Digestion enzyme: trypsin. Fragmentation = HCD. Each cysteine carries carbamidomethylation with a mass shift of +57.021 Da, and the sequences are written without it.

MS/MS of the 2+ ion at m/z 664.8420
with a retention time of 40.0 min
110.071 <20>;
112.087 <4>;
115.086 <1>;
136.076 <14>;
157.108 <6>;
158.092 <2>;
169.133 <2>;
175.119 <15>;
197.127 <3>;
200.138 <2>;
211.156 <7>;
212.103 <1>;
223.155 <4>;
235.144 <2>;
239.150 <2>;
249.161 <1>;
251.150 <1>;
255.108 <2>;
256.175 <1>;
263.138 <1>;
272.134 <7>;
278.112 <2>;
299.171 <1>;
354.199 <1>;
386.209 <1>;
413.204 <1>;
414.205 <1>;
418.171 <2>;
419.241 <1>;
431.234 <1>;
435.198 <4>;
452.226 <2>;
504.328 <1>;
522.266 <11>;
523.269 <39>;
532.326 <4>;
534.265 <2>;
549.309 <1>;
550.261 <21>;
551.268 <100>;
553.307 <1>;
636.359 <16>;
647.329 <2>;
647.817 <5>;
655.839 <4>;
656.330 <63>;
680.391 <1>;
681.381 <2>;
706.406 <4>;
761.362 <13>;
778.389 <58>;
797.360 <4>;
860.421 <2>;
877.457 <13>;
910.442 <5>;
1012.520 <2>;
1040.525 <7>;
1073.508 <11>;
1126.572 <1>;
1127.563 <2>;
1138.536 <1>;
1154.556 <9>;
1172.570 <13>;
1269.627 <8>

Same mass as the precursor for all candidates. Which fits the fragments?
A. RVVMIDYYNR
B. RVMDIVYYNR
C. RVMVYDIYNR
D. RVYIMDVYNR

Answer: D

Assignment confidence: 99%
Fragment assignments:
175.119	y1
452.226	y3
797.360	y6
910.442	y7
1073.508	y8
1172.570	y9
256.175	b2
419.241	b3
532.326	b4
778.389	b6
877.457	b7
1040.525	b8
1154.556	b9
157.108	y1-18
158.092	y1-17
272.134	y2-17
435.198	y3-17
534.265	y4-17
239.150	b2-17
761.362	b6-17
860.421	b7-17
504.328	a4
1126.572	a9
655.839	precursor-18^2+
656.330	precursor-17^2+
235.144	int VY-28
263.138	int VY
278.112	int YN
112.087	immonium R-17
136.076	immonium Y